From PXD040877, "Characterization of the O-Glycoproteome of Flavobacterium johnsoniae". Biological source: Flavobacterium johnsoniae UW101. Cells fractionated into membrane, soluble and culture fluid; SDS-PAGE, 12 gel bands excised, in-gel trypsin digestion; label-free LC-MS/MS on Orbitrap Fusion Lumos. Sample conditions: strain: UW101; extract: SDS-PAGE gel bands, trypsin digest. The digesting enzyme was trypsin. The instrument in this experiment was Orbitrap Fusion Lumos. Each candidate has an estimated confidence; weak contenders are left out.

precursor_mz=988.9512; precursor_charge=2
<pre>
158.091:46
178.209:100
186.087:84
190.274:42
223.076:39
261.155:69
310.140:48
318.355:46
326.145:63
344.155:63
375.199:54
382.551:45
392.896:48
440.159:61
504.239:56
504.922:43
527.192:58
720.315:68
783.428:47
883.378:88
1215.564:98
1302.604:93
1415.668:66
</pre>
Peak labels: 261.155 y2; 375.199 y3; 504.239 y4; 720.315 y6; 883.378 y7; 1215.564 y10; 1302.604 y11; 1415.668 y12; 186.087 b2; 344.155 b4; 326.145 b4-H2O; 158.091 a2
Candidates: {"NAGTMSLSGFKYTDENNK": 0.99}
PTMs: none; Chemical formula: C83H129N23O31S; Theoretical neutral mass: 1975.8946 Da; Explained intensity: 59%; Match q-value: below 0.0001; Protein's organism: Flavobacterium johnsoniae; Measured neutral mass: 1975.888 Da; Stretches of unproven order: N1-A2, G3-T4, M5-S6, G9-K11, T13-D14, N17-K18